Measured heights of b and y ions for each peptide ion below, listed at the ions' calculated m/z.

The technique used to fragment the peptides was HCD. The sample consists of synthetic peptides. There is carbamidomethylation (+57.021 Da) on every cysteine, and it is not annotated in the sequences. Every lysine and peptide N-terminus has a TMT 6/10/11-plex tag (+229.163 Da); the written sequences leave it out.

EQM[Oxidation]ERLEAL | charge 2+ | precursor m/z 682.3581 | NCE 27
581.292, 1000 (b7++)
616.811, 610 (b8++)
601.367, 320 (y5)
359.213, 300 (b1)
460.229, 250 (b5++)
763.349, 160 (b4)
203.139, 130 (y2)
487.271, 100 (b2)
516.771, 100 (b6++)
1005.503, 80 (y8)
634.307, 70 (b3)
730.409, 50 (y6)
877.445, 40 (y7)
132.102, 30 (y1)
332.182, 30 (y3)

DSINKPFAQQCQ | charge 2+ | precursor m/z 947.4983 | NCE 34
345.197, 1000 (b1)
307.107, 610 (y2)
432.229, 520 (b2)
147.076, 460 (y1)
630.871, 380 (b7++)
730.419, 340 (b9++)
666.390, 310 (b8++)
659.356, 280 (b4)
545.313, 220 (b3)
1016.614, 220 (b5)
794.448, 180 (b10++)
878.383, 130 (y7)
435.166, 90 (y3)
557.337, 60 (b6++)
874.464, 60 (b11++)
1260.735, 50 (b7)
563.224, 30 (y4)
1235.640, 30 (y8)
1331.772, 30 (b8)
634.261, 20 (y5)
1113.667, 20 (b6)
1349.683, 20 (y9)

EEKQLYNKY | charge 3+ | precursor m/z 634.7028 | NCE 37
816.445, 1000 (y4)
487.290, 750 (b4++)
653.382, 700 (y3)
543.832, 580 (b5++)
929.529, 550 (y5)
625.363, 480 (b6++)
682.385, 430 (b7++)
772.448, 370 (y8++)
488.255, 340 (b2)
539.339, 340 (y2)
707.927, 310 (y7++)
359.213, 250 (b1)
1057.588, 240 (y6)
423.260, 210 (b3++)
973.572, 210 (b4)
1086.656, 140 (b5)
845.513, 110 (b3)
1249.719, 110 (b6)
1363.762, 90 (b7)

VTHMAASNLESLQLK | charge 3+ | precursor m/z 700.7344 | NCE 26
642.334, 1000 (b10++)
617.418, 848 (y3)
577.813, 761 (b9++)
489.360, 739 (y2)
376.276, 674 (y1)
521.271, 630 (b8++)
685.850, 630 (b11++)
817.534, 587 (y5)
806.422, 435 (b13++)
946.577, 391 (y6)
730.502, 283 (y4)
420.734, 261 (b6++)
385.215, 239 (b5++)
464.250, 152 (b7++)
742.392, 130 (b12++)
862.964, 130 (b14++)
840.460, 109 (b6)
349.696, 87 (b4++)
567.345, 87 (b3)
769.423, 87 (b5)
1059.661, 87 (y7)
698.386, 65 (b4)
927.492, 65 (b7)
284.176, 43 (b3++)
309.213, 43 (y3++)
1041.535, 43 (b8)
1154.619, 43 (b9)
1173.704, 43 (y8)
1260.736, 43 (y9)
1283.661, 43 (b10)
365.755, 22 (y4++)

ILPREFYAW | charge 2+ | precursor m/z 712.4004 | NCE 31
1081.547, 1000 (y8)
610.355, 880 (b8++)
343.254, 670 (b1)
456.338, 660 (b2)
574.837, 500 (b7++)
205.097, 490 (y1)
968.462, 370 (y7)
276.134, 350 (y2)
1219.704, 270 (b8)
419.771, 210 (b5++)
493.305, 180 (b6++)
355.250, 160 (b4++)
1148.667, 160 (b7)
985.603, 90 (b6)
871.410, 50 (y6)
709.492, 30 (b4)

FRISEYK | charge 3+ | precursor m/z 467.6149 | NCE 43
376.276, 1000 (y1)
539.339, 580 (y2)
377.239, 300 (b1)
267.173, 270 (b2++)
755.414, 200 (y4)
668.382, 140 (y3)
431.753, 120 (b5++)
533.340, 110 (b2)
868.498, 70 (y5)
367.232, 60 (b4++)
862.498, 50 (b5)
270.173, 30 (y2++)
512.803, 30 (y6++)

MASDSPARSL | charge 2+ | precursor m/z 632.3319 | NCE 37
630.357, 1000 (y6)
634.307, 990 (b4)
721.339, 350 (b5)
523.269, 240 (b8++)
361.211, 230 (b1)
903.453, 140 (y9)
432.248, 110 (b2)
219.134, 100 (y2)
543.325, 90 (y5)
566.785, 80 (b9++)
889.429, 80 (b7)
519.280, 60 (b3)
832.416, 60 (y8)
132.102, 30 (y1)
375.235, 30 (y3)
745.384, 30 (y7)
446.272, 10 (y4)
818.392, 10 (b6)

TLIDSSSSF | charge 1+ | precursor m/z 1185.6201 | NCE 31
672.413, 1000 (b4)
444.302, 500 (b2)
557.386, 370 (b3)
331.218, 300 (b1)
759.445, 260 (b5)
846.477, 220 (b6)
933.509, 170 (b7)
1020.541, 140 (b8)

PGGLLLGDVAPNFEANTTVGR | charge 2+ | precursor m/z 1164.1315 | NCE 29
952.567, 1000 (b8)
1122.672, 778 (b10)
1375.696, 778 (y13)
1205.591, 667 (y11)
667.434, 556 (b5)
780.518, 556 (b6)
1547.745, 500 (y15)
554.350, 389 (b4)
1051.635, 389 (b9)
1276.628, 389 (y12)
718.384, 278 (y7)
1660.829, 278 (y16)
837.540, 167 (b7)
1609.879, 167 (b14)
1773.913, 167 (y17)
175.119, 111 (y1)
232.140, 111 (y2)
384.244, 111 (b2)
441.266, 111 (b3)
1490.723, 111 (y14)
533.304, 56 (y5)
847.427, 56 (y8)
1480.836, 56 (b13)

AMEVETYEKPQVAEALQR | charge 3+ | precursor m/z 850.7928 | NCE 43
561.290, 1000 (b3)
1011.558, 790 (y9)
301.207, 730 (b1)
487.299, 620 (y4)
175.119, 550 (y1)
789.401, 490 (b5)
660.359, 440 (b4)
432.248, 420 (b2)
770.410, 360 (b9++)
890.449, 270 (b6)
687.378, 190 (y6)
882.966, 180 (b11++)
786.447, 140 (y7)
684.912, 130 (y10++)
1182.555, 130 (b8)
1053.512, 110 (b7)
303.178, 100 (y2)
416.262, 90 (y3)
616.341, 90 (y5)
968.018, 90 (b13++)
1032.540, 90 (b14++)
914.505, 80 (y8)
932.500, 70 (b12++)
1368.816, 60 (y10)
995.544, 50 (y15++)
1188.630, 30 (b17++)

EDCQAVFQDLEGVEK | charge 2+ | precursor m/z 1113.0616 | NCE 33
474.240, 1000 (b2)
376.276, 990 (y1)
661.408, 810 (y4)
932.435, 810 (b6)
833.366, 750 (b5)
505.318, 660 (y2)
903.535, 640 (y6)
762.329, 430 (b4)
1293.689, 360 (y9)
359.213, 330 (b1)
1322.588, 330 (b9)
790.451, 260 (y5)
1018.562, 250 (y7)
1079.503, 250 (b7)
634.270, 210 (b3)
1146.620, 170 (y8)
604.387, 140 (y3)
1207.562, 130 (b8)
1392.757, 120 (y10)
1463.794, 80 (y11)
1564.715, 80 (b11)
1435.672, 60 (b10)
1621.737, 30 (b12)
1720.805, 30 (b13)
1751.884, 30 (y13)
1591.853, 20 (y12)
1849.848, 20 (b14)

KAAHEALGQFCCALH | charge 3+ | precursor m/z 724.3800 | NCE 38
156.077, 1000 (y1)
498.306, 560 (b5++)
533.824, 560 (b6++)
682.906, 440 (b9++)
618.877, 290 (b8++)
590.366, 230 (b7++)
433.784, 220 (b4++)
269.161, 140 (y2)
365.255, 90 (b3++)
756.440, 90 (b10++)
587.428, 80 (b1)
729.502, 70 (b3)
329.736, 60 (b2++)
658.465, 60 (b2)
995.604, 50 (b5)
866.561, 40 (b4)
294.218, 30 (b1++)
340.198, 30 (y3)
500.229, 30 (y4)
836.456, 30 (b11++)
1066.641, 30 (b6)
660.259, 20 (y5)
916.471, 20 (b12++)
1179.725, 20 (b7)
1236.746, 20 (b8)
807.328, 10 (y6)
951.990, 10 (b13++)
1364.805, 10 (b9)

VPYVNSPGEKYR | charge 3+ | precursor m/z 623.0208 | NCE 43
329.239, 1000 (b1)
589.355, 310 (b3)
175.119, 290 (y1)
769.912, 160 (y11++)
978.557, 130 (y6)
489.782, 110 (y6++)
688.423, 90 (b4)
348.224, 70 (y3++)
426.291, 70 (b2)
1179.632, 70 (y8)
338.182, 50 (y2)
533.298, 50 (y7++)
639.854, 50 (y9++)
1065.589, 50 (y7)
695.440, 40 (y3)
721.385, 40 (y10++)
1278.700, 40 (y9)
802.466, 30 (b5)
881.504, 30 (y5)
441.256, 10 (y5++)
889.498, 10 (b6)
1441.764, 10 (y10)

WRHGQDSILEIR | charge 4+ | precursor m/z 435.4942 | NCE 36
505.262, 1000 (b6++)
530.330, 480 (y4)
548.778, 390 (b7++)
288.203, 380 (y2)
417.246, 330 (y3)
175.119, 220 (y1)
447.748, 120 (b5++)
337.177, 70 (b6+++)
383.719, 70 (b4++)
605.320, 50 (b8++)
643.414, 40 (y5)
355.208, 30 (b3++)
366.188, 30 (b7+++)
572.351, 30 (b2)
265.668, 20 (y4++)
298.835, 20 (b5+++)
1009.517, 20 (b6)
286.679, 10 (b2++)
1096.549, 10 (b7)